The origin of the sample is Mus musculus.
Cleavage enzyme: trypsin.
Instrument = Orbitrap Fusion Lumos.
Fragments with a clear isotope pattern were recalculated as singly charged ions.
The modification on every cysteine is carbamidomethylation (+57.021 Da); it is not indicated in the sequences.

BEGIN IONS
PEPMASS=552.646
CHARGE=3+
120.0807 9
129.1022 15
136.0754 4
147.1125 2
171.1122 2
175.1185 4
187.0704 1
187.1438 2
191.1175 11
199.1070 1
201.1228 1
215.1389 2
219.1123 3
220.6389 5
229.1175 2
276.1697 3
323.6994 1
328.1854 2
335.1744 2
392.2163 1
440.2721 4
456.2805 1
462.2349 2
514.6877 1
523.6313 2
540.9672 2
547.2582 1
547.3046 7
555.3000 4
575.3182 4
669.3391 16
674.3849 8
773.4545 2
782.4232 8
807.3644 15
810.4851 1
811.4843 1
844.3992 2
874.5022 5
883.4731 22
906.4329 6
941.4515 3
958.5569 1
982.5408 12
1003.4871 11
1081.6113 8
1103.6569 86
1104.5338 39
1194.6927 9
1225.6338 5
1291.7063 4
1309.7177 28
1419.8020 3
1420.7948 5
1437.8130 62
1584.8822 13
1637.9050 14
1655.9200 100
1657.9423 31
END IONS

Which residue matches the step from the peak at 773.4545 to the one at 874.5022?
Taking the difference yields 101.0477, in agreement with threonine (T), residue mass 101.0477.

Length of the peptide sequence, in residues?
Peptide length = 14 residues.

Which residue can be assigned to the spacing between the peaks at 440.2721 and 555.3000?
gap=115.0279; residue=aspartate (D); residue mass=115.0269

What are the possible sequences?
AFKDIVVTINDHKR [0.99]

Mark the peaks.
1655.9200 -> parent; 1437.8130 -> y12; 1309.7177 -> y11; 883.4731 -> y7; 669.3391 -> y5; 1584.8822 -> y13; 982.5408 -> y8; 191.1175 -> a2; 1194.6927 -> y10; 120.0807 -> immonium F; 782.4232 -> y6; 1081.6113 -> y9; 674.3849 -> b6; 1420.7948 -> y12-17; 874.5022 -> b8; 220.6389 -> y3^2; 175.1185 -> y1; 575.3182 -> b5; 555.3000 -> y4; 1291.7063 -> y11-18; 440.2721 -> y3; 219.1123 -> b2; 276.1697 -> int(FK); 1419.8020 -> y12-18; 462.2349 -> b4; 773.4545 -> b7; 215.1389 -> int(TI); 328.1854 -> int(DIV); 229.1175 -> int(DI); 187.1438 -> int(TI-28); 335.1744 -> y5^2; 456.2805 -> int(KDIV); 201.1228 -> int(VT)

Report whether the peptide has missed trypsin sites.
2, after K3 and K13.